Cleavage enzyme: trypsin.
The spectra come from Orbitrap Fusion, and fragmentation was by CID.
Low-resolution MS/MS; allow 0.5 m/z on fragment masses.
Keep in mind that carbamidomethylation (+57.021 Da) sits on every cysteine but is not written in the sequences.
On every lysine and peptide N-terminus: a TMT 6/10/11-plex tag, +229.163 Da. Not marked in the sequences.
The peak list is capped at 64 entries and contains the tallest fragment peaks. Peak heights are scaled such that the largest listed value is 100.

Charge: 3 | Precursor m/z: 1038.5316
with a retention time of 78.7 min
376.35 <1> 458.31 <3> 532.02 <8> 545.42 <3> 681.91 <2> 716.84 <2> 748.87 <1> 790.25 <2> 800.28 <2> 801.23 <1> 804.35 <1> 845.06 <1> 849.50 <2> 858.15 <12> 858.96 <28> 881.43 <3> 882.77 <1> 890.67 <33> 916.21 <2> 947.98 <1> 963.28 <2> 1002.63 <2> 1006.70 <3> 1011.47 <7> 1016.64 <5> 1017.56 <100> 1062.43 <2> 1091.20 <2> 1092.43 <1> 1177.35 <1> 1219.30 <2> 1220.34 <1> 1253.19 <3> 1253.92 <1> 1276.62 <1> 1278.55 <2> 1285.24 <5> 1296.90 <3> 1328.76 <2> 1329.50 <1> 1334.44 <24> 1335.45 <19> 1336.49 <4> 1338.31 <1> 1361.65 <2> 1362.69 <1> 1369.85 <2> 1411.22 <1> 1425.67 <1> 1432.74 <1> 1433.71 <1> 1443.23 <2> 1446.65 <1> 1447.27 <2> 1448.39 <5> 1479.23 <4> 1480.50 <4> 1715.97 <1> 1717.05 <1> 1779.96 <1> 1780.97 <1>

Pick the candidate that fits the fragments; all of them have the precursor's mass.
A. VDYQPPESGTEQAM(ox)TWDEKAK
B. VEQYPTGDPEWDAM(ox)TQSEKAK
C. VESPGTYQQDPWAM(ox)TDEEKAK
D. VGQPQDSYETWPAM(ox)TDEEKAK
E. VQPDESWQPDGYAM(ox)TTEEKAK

C.

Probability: 99%
Interpreted peaks: b16-H2O++ = 1017.56; y11++ = 890.67; b19++ = 1334.44; y5++ = 532.02; y18++ = 1285.24; b3 = 545.42; y11-H2O++ = 881.43; b2 = 458.31